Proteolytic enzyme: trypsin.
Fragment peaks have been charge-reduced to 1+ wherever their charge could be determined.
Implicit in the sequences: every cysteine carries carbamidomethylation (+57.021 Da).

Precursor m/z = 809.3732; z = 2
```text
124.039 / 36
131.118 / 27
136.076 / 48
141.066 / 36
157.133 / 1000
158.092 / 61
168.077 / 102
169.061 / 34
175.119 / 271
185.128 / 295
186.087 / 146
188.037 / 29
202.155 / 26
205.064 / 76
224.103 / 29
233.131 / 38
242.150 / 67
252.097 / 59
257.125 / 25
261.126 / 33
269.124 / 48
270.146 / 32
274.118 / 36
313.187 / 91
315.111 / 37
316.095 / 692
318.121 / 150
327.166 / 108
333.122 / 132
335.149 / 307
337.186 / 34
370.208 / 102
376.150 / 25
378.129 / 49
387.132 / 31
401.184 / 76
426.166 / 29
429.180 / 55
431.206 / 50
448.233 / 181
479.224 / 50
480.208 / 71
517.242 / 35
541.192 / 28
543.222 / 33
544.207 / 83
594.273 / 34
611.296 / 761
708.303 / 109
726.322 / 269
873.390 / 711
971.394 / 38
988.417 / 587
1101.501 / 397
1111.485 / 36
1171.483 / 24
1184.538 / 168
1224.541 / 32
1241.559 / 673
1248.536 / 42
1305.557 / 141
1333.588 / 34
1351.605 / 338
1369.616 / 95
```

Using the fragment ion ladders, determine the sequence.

The precursor, m/z 809.3732 with charge state 2+, has neutral mass 1616.732 Da.

We read the y series from the C-terminus, starting from water plus a proton (19.018):
y1 175.119: +156.101 = R
y2 335.149: +160.030 = C(+57.02)
y3 448.233: +113.084 = L/I
y4 611.296: +163.063 = Y
y5 726.322: +115.026 = D
y6 873.390: +147.068 = F
y7 988.417: +115.027 = D
y8 1101.501: +113.084 = L/I
y9 1248.536: +147.035 = M(+15.99)
y10 1305.557: +57.021 = G
Going from the last y ion to the whole peptide (MH+): 312.18 = unidentified residues

For the b series, read from the N-terminus and start from a proton (1.007):
b2 185.128: +184.121 = a gap that fits A + L/I (order open)
b3 313.187: +128.059 = Q
b4 370.208: +57.021 = G
b5 517.242: +147.034 = M(+15.99)

Together the steps give <gap 184.121>QGM(+15.99)LDFDYLCR, with each open stretch written as its mass. L stands for leucine or isoleucine, which have the same mass.

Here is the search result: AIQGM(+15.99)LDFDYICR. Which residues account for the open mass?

AI accounts for the 184.121 gap (calc. 184.121).
The peptide's calculated mass is 1616.733 Da.

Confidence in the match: 99%
Explained peaks:
- y1, 175.12
- y2, 335.15
- y3, 448.23
- y4, 611.30
- y5, 726.32
- y6, 873.39
- y7, 988.42
- y8, 1101.50
- y9, 1248.54
- y10, 1305.56
- b2, 185.13
- b3, 313.19
- b4, 370.21
- b5, 517.24
- y1-17, 158.09
- y2-17, 318.12
- y3-17, 431.21
- y4-17, 594.27
- y7-17, 971.39
- y9-64, 1184.54
- y10-64, 1241.56
- y11-64, 1369.62
- a2, 157.13
- int(QG), 186.09
- int(GM(+15.99)), 205.06
- int(M(+15.99)L-28), 233.13
- int(IQ), 242.15
- int(M(+15.99)L), 261.13
- int(QGM(+15.99)), 333.12
- int(M(+15.99)LD), 376.15
- int(DFD), 378.13
- int(FDY), 426.17
- int(DFDY), 541.19
- imm Y, 136.08